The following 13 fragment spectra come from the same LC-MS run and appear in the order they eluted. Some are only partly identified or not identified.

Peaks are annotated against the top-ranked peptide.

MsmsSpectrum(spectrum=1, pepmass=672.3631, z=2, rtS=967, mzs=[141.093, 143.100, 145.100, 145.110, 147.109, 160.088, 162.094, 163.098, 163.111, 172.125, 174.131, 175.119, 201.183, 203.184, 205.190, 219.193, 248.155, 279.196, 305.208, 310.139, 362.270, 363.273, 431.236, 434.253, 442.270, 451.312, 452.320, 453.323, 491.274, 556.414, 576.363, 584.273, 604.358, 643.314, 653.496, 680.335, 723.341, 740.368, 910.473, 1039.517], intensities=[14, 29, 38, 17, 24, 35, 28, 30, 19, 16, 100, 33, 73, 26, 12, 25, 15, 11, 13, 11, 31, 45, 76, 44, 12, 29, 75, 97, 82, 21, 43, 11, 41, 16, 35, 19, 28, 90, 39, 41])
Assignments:
175.119 y1
310.139 PPD internal
431.236 y3
434.253 b1
491.274 b2
576.363 a3
604.358 b3
643.314 y5
723.341 y6-17
740.368 y6
910.473 y8
Suggested sequence: [+304.2054]-EGIPPDQQR, 99%

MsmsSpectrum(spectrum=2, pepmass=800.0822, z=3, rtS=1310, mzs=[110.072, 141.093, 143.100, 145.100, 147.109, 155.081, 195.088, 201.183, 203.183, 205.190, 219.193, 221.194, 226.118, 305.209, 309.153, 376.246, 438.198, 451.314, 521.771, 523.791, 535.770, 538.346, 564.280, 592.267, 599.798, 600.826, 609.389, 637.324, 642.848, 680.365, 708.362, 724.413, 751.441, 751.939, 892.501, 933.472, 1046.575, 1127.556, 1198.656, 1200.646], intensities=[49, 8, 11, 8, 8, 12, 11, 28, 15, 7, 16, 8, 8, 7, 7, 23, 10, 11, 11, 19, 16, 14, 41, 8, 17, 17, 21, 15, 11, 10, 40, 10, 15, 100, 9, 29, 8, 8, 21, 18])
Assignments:
110.072 imm. H
155.081 PG internal
195.088 HG internal
226.118 PQ internal
305.209 cleaved tag
309.153 PGPG internal
376.246 b1
438.198 PGPAD internal
451.314 y1
523.791 y8^2
535.770 b7^2
538.346 y2
564.280 b8^2
599.798 b9^2
600.826 y10^2
609.389 y3
637.324 b3
680.365 a4
708.362 b4
724.413 y4
892.501 y6
933.472 b6
1046.575 y8
1127.556 b8
1200.646 y10
Suggested sequence: [+304.2054]-ATC[+57.0215]APQHGAPGPGPADASK[+304.2054], 99%

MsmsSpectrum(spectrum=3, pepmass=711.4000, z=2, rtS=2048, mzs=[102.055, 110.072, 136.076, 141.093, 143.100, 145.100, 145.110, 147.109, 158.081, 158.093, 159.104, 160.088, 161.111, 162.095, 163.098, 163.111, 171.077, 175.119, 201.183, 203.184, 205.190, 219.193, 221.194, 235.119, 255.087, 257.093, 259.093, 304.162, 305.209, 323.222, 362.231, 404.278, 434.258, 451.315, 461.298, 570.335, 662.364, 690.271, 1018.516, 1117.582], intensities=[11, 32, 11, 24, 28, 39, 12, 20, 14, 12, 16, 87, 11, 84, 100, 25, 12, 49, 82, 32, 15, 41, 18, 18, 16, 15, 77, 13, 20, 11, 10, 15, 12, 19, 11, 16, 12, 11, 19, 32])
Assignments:
102.055 imm. E
158.093 y1-17
175.119 y1
404.278 b1
461.298 b2
1018.516 y10
Suggested sequence: [+304.2054]-VGVASSEELAR, 90%

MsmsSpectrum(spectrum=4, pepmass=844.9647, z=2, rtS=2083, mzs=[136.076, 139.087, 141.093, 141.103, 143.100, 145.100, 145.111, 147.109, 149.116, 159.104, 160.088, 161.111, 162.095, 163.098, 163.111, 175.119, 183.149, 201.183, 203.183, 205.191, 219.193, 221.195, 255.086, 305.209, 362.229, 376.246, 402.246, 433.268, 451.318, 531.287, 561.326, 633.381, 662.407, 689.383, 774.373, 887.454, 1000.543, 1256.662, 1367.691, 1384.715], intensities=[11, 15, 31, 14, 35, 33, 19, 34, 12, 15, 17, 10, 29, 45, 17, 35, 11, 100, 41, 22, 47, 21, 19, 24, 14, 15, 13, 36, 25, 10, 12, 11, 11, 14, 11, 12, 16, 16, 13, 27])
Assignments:
175.119 y1
402.246 y3
433.268 b1
531.287 y4
561.326 b2
689.383 b3
774.373 y6
887.454 y7
1000.543 y8
1256.662 y10
1384.715 b9-17
Suggested sequence: [+304.2054]-QQQLLNEENLR, 99%

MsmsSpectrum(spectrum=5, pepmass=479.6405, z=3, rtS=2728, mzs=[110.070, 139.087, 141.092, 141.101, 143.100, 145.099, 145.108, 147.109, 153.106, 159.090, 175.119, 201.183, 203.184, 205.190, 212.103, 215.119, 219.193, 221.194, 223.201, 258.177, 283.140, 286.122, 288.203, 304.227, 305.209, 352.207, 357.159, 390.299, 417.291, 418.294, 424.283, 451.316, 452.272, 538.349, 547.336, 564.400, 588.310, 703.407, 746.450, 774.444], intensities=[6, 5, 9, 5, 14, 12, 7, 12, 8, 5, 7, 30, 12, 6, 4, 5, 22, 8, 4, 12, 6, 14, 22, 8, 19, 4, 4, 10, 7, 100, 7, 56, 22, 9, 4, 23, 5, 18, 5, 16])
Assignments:
286.122 PMG internal
305.209 cleaved tag
357.159 PMGA internal
390.299 a1
418.294 b1
451.316 y1
564.400 y2
703.407 b4
746.450 a5
774.444 b5
Suggested sequence: [+304.2054]-LPMGAVIK[+304.2054], 99%

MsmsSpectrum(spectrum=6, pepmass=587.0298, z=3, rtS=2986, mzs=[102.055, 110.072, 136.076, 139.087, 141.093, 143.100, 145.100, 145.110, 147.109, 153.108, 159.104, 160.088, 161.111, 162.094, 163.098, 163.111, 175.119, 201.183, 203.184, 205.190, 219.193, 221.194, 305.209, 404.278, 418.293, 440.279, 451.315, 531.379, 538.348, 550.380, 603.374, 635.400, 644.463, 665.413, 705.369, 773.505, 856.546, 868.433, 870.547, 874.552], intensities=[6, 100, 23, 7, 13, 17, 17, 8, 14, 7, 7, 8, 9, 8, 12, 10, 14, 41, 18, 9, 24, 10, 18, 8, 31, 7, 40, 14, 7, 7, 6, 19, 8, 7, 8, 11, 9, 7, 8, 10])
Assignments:
102.055 imm. E
110.072 imm. H
305.209 cleaved tag
418.293 b1
451.315 y1
531.379 b2
538.348 y2
635.400 y3
644.463 b3
773.505 b4
856.546 b5-18
874.552 b5
Suggested sequence: [+304.2054]-LLLETHLPSK[+304.2054], 90%

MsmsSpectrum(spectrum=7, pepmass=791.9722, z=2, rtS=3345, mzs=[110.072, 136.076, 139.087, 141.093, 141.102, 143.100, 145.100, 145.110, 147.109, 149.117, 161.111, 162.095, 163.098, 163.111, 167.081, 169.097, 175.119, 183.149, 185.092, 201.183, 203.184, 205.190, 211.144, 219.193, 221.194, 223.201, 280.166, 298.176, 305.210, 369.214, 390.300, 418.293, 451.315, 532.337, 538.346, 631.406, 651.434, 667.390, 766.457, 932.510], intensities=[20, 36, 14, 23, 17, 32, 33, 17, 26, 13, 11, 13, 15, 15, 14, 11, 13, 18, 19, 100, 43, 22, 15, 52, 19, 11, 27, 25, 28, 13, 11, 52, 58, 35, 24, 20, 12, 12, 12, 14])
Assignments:
305.210 cleaved tag
390.300 a1
418.293 b1
451.315 y1
532.337 b2
538.346 y2
631.406 b3
651.434 y3
766.457 y4
932.510 b5
Suggested sequence: [+304.2054]-LNVWDLSK[+304.2054], 99%

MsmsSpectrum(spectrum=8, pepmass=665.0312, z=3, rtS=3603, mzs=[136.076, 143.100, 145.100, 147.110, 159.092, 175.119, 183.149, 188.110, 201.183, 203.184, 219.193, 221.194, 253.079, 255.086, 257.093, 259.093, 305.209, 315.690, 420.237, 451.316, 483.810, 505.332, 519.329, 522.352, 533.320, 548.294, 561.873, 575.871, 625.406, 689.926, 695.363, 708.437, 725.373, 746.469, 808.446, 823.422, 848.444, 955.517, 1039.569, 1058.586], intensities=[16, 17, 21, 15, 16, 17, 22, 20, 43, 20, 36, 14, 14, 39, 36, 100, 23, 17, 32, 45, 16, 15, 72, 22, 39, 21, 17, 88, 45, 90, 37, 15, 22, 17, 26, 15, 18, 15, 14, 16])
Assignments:
175.119 y1
305.209 cleaved tag
420.237 b1
725.373 b4
848.444 y8
1058.586 y10
Suggested sequence: [+304.2054]-DGTFPLPIGESVTVTR, 80% / another sequence or form, 20%
Another precursor seems to contribute: [+304.2054]-ENFLFLTPDC[+57.0215]K[+304.2054], 3+, precursor 664.70. Ions: y1 451.316, b2 548.294, b3 695.363, b4 808.446, y4 823.422, b5 955.517

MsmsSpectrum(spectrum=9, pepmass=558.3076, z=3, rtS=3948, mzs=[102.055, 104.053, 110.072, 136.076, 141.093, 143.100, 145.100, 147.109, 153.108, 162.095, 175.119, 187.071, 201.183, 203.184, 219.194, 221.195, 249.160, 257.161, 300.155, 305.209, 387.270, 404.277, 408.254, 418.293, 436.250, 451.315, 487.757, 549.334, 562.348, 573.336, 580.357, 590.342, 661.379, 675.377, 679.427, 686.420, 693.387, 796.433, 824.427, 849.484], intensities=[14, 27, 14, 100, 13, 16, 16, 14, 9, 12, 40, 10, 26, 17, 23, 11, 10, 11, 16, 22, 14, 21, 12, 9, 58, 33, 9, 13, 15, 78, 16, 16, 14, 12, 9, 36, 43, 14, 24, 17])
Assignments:
102.055 imm. E
104.053 imm. M
136.076 imm. Y
175.119 y1
187.071 GE internal
257.161 y2-17
300.155 LGE internal
387.270 y3
408.254 a1
436.250 b1
549.334 b2
573.336 y5
675.377 b4-18
686.420 y6
693.387 b4
796.433 a5
824.427 b5
849.484 y7
Suggested sequence: [+304.2054]-MISGMYLGEIVR, 99%

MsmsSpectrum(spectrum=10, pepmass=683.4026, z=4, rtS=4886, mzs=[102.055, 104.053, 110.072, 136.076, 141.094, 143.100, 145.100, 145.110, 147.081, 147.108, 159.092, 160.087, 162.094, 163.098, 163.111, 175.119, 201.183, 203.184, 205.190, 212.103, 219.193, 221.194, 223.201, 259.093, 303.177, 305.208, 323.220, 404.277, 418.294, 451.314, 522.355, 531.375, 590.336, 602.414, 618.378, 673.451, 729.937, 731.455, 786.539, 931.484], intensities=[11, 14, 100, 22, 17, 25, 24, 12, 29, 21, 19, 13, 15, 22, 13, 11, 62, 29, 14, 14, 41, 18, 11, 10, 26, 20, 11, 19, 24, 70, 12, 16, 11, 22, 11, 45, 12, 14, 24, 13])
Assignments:
102.055 imm. E
305.208 cleaved tag
418.294 b1
451.314 y1
522.355 y2
531.375 b2
602.414 b3
673.451 b4
729.937 y12^2
786.539 b5
Suggested sequence: [+304.2054]-LLAALLEDEGGSGRPLLQAAK[+304.2054], 90%

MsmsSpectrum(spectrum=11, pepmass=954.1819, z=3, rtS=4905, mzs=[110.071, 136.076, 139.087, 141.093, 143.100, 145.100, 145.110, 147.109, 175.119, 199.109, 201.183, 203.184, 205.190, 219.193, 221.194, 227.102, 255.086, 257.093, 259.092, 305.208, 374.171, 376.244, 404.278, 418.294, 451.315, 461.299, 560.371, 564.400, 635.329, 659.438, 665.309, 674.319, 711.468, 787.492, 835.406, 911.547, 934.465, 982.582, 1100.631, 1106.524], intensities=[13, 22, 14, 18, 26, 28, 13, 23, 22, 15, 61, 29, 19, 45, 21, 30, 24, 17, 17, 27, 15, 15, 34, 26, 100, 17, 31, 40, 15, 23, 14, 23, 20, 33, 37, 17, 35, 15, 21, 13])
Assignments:
451.315 y1
564.400 y2
635.329 b3
711.468 y3
835.406 b5
911.547 y5
982.582 y6
1106.524 b8
Suggested sequence: [+304.2054]-SQDAEVGDGTTSVTLLAAEFLK[+304.2054], 90%

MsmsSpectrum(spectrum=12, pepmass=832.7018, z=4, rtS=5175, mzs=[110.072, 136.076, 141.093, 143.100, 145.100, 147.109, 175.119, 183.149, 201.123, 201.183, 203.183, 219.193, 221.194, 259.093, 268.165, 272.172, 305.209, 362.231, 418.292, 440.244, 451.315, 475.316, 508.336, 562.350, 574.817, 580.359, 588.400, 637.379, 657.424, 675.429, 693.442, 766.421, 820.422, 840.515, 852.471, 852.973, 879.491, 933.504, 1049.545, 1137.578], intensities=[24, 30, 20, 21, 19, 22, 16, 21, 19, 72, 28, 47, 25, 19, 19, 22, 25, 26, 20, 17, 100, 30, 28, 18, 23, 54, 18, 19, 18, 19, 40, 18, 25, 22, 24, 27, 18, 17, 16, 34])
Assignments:
305.209 cleaved tag
362.231 b1
451.315 y1
475.316 b2
562.350 y2-18
580.359 y2
588.400 b3
657.424 b4-18
675.429 b4
693.442 y3
840.515 y4
852.471 b12^2
852.973 b12^2 iso1
1137.578 b18^2
Suggested sequence: [+304.2054]-GIISILDEEC[+57.0215]LRPGEATDLTFLEK[+304.2054], 90%

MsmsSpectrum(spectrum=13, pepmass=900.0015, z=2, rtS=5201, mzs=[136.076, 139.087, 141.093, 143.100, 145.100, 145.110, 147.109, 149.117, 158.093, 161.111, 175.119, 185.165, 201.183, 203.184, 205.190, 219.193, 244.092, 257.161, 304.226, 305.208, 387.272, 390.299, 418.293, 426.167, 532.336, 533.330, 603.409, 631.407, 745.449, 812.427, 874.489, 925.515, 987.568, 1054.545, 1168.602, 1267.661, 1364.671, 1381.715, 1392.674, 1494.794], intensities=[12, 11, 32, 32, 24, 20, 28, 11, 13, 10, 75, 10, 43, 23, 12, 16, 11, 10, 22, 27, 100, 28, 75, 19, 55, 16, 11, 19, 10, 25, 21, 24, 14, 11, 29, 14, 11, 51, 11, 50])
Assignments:
136.076 imm. Y
158.093 y1-17
175.119 y1
244.092 NE internal
257.161 y2-17
387.272 y3
390.299 a1
418.293 b1
426.167 FYD internal
532.336 b2
603.409 a3
631.407 b3
745.449 b4
812.427 y6
874.489 b5
925.515 y7
987.568 b6
1054.545 y8
1168.602 y9
1267.661 y10
1364.671 y11-17
1381.715 y11
Suggested sequence: [+304.2054]-INVNEIFYDLVR, 99%

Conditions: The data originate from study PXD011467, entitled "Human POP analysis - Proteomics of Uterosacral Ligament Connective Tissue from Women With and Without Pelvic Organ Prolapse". Sample organism: Homo sapiens. Experimental condition: material: uterosacral ligament connective tissue. Protease: trypsin. MS used: Q Exactive.